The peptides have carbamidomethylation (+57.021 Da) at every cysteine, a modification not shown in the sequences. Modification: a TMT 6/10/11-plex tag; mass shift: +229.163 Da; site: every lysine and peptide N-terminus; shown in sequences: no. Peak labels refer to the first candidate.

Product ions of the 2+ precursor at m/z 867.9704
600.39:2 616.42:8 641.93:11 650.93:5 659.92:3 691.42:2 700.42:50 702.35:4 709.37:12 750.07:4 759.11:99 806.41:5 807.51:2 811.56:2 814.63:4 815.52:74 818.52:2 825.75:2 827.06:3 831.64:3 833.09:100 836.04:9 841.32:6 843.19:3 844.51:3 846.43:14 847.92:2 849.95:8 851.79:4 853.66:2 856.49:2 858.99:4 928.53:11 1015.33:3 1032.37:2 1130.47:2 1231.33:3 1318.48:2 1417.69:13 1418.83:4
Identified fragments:
b3: 600.39
b5: 815.52
b6: 928.53
b7: 1015.33
b8: 1130.47
b10: 1318.48
b11: 1417.69
y7-18: 702.35
p-18^2+: 858.99
b11 M+1: 1418.83
Leading candidate: ELQSQISDTSVVLS
How sure: 0.99
Theoretical neutral mass: 1733.9250 Da
Precursor mass error: +0.7 ppm
Intensity explained: 24%
Bonds covered: 7 of 13
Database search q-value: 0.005
Residues the ladder does not order: E1-Q3, S4-Q5, T9-S10, V12-S14

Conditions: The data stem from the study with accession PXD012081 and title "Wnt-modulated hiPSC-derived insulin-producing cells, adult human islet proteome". The sample derives from Homo sapiens. Experimental condition: run type: fraction series; material: hiPSC-derived pancreatic endocrine cells and adult pancreatic islets (mixed in TMT pool); extract: basic pH reversed-phase peptide fraction. Digested with trypsin. Setup: Orbitrap Fusion, CID. Fragment tolerance: 0.5 m/z.